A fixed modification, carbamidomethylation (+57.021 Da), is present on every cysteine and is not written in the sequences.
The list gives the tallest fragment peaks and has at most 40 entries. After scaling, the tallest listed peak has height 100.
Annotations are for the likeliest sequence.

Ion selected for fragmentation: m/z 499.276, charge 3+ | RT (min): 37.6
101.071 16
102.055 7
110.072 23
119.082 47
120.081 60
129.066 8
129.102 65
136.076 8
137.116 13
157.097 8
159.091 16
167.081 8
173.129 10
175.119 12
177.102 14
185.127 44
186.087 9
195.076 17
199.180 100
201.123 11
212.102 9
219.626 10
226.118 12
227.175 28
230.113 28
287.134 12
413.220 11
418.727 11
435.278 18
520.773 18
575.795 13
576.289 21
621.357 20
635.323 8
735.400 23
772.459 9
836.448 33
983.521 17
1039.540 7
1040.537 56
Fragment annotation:
101.071 Imm-Q
120.081 Imm-F
159.091 Imm-W
185.127 y1+
186.087 QG internal
199.180 a2+
212.102 TQ-H2O internal
227.175 b2+
230.113 TQ internal
287.134 TQG internal
418.727 y6++
435.278 y3+
520.773 y8++
575.795 y9-H2O++
576.289 y9-NH3++
621.357 y4+
635.323 y10++
735.400 y5+
836.448 y6+
983.521 y7+
1040.537 y8+
Possible identities:
#1 LLTQGFTNWNK(+8)R(+10) (99%)
Modified residues: a heavy SILAC label on K11 and a heavy SILAC label on R12
Backbone bonds with an ion: 8 of 11
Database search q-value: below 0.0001
Organism: Homo sapiens
Neutral mass: 1494.806 Da

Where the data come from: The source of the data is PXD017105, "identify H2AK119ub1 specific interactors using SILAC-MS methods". The material is from Homo sapiens. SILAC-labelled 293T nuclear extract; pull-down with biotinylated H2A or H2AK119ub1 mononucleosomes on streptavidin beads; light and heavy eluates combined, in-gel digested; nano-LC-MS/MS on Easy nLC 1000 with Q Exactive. Sample conditions: strain: HEK293T; material: nuclear extract pull-down; extract: mononucleosome pull-down, in-gel digest; bait: H2AK119ub1 mononucleosome and unmodified H2A mononucleosome mixed. The digestion used trypsin. Fragment spectra were generated by HCD and measured on Q Exactive.